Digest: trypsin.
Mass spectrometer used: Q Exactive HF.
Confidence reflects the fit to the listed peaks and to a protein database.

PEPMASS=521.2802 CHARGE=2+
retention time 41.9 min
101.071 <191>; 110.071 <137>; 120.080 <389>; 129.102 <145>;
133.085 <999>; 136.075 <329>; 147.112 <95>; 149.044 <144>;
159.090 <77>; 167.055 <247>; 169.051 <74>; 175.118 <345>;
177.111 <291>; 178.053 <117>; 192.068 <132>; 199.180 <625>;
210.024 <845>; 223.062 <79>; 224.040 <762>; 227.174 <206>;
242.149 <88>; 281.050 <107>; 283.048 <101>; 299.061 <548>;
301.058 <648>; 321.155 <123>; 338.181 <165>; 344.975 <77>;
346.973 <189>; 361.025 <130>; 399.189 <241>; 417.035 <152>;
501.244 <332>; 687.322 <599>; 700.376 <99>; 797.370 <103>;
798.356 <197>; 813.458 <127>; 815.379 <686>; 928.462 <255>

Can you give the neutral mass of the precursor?
It comes to 1040.546 Da, via (m/z − 1.00728) × 2.

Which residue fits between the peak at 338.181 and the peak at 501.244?
That is a gap of 163.063, so it matches tyrosine (Y) (residue mass 163.063).

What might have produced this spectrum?
ILQWYYR (high, 99%)

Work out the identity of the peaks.
815.379 (y5), 199.180 (a2), 687.322 (y4), 175.118 (y1), 501.244 (y3), 136.075 (immonium Y), 928.462 (y6), 227.174 (b2), 798.356 (y5-NH3), 101.071 (immonium Q), 338.181 (y2), 321.155 (y2-NH3), 159.090 (immonium W)

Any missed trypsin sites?
There are none.

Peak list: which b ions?
b2.